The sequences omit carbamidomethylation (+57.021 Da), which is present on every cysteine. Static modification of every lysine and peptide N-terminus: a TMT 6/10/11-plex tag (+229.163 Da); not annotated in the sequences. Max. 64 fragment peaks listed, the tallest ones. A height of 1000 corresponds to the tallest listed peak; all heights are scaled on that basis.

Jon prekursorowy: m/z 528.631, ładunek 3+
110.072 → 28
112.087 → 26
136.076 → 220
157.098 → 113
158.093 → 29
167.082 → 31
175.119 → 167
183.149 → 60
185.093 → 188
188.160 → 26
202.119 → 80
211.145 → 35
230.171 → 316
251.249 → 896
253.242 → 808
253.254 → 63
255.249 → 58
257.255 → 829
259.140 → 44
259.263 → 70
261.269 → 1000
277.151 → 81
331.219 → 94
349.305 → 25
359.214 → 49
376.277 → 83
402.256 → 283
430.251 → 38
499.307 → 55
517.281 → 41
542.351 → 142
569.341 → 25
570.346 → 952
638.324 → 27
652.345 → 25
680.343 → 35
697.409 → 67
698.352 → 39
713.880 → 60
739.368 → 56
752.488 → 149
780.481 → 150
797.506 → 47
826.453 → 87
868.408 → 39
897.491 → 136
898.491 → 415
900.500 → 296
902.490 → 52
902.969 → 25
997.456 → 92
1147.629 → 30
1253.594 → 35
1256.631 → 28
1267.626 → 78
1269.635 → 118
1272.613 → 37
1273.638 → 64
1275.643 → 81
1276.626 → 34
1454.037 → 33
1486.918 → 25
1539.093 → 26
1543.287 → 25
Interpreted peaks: 175.12: y1 +R; 638.32: y5; 739.37: y6 +T; 868.41: y7 +E; 997.46: y8 +E; 1147.63: b6; 158.09: y1-NH3; 112.09: R-NH3 immonium; 136.08: Y immonium; 230.17: whole tag
Candidate: KEETSNYVR - highly likely
PTMs: only the fixed ones | Monoisotopic mass: 1582.8721 Da | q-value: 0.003 | Organism: Mytilus galloprovincialis | Order taken from the database: S5-N6, Y7-V8

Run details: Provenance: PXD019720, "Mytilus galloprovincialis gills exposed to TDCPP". The sample material stems from Mytilus galloprovincialis. The sample: run type: fraction series; material: gills; mixed conditions: control, solvent control (acetone) and TDCPP 10 µg/L at 7 and 28 days; extract: high pH reversed-phase peptide fraction; fraction: fraction 3. Proteins were proteolysed with trypsin. MS/MS acquired on LTQ Orbitrap Elite.